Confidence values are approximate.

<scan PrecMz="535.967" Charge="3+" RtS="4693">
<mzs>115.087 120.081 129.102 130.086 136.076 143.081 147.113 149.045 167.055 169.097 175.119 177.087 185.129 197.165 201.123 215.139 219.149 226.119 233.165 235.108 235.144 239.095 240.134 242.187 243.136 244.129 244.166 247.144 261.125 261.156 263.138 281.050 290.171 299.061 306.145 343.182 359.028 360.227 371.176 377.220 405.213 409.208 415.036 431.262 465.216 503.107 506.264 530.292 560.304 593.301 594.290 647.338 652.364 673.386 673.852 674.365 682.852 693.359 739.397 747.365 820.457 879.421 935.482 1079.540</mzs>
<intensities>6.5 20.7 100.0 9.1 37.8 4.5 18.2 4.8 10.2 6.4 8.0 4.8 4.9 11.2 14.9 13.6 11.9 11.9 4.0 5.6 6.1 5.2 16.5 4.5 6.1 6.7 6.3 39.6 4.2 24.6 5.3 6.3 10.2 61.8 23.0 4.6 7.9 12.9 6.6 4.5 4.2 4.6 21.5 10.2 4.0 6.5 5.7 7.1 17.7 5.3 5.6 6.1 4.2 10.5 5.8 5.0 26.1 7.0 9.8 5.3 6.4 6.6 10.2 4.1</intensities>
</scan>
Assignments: 120.08 imm(F) | 129.10 y1-H2O | 130.09 y1-NH3 | 147.11 y1 | 242.19 b2 | 244.13 y2-NH3 | 261.16 y2 | 360.23 y3 | 431.26 y4 | 530.29 precursor-NH3³⁺ | 560.30 y5 | 647.34 y11²⁺ | 673.39 y6 | 673.85 y12-H2O²⁺ | 682.85 y12²⁺ | 739.40 y13²⁺ | 820.46 y7 | 935.48 y8
Possible identities:
1) KIATEKDFLEAVNK, probability 0.99
Modifications: none; Chemical formula: C72H120N18O23; Monoisotopic mass: 1604.8774 Da; Share of listed intensity explained: 40%; Bond coverage: 11 of 13; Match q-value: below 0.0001; Observed mass: 1604.879 Da; Residues the ladder does not order: T4-K6

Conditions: The study covers Homo sapiens and Mus musculus. The proteins underwent trypsin digestion. For these measurements the instrument was Q Exactive.